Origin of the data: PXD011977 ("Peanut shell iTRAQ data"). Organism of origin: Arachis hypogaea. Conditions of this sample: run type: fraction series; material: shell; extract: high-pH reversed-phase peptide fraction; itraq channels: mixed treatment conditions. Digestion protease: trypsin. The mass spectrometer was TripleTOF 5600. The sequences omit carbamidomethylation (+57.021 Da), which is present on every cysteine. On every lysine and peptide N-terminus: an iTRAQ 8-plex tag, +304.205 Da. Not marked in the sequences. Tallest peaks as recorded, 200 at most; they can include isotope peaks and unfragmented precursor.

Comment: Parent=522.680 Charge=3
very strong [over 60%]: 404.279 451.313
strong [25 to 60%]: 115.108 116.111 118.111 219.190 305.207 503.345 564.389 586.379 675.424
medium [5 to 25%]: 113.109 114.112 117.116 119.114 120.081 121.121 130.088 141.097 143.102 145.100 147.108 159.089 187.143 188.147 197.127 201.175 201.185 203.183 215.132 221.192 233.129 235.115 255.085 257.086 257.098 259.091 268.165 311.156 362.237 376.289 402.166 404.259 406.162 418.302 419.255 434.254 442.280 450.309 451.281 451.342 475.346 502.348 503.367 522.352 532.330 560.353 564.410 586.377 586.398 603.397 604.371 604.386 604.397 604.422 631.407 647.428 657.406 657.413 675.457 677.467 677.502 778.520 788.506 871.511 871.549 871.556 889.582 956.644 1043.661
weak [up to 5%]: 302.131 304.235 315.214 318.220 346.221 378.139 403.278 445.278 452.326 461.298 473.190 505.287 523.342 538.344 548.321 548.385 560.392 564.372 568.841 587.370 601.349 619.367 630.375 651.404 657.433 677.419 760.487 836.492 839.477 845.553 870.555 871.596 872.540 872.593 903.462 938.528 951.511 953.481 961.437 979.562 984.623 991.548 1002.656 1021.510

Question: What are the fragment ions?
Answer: 404.279 b1, 451.313 y1, 675.424 b4, 586.379 b3-18, 118.111 reporter, 503.345 b2, 115.108 reporter, 305.207 cleaved tag, 116.111 reporter, 121.121 reporter, 113.109 reporter, 114.112 reporter, 604.397 b3, 564.410 y2, 788.506 b5, 117.116 reporter, 119.114 reporter, 871.556 b6-18, 376.289 a1, 778.520 y4, 889.582 b6, 475.346 a2, 677.467 y3, 657.433 b4-18, 984.623 b7-18, 1002.656 b7

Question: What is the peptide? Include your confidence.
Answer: VVTALTLLK (99%)

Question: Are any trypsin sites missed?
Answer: No.

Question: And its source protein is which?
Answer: proteasome endopeptidase complex (Ahy_A05g023278, A0A445D336), residues 130 to 138 (not unique: other genes encoding it, 1).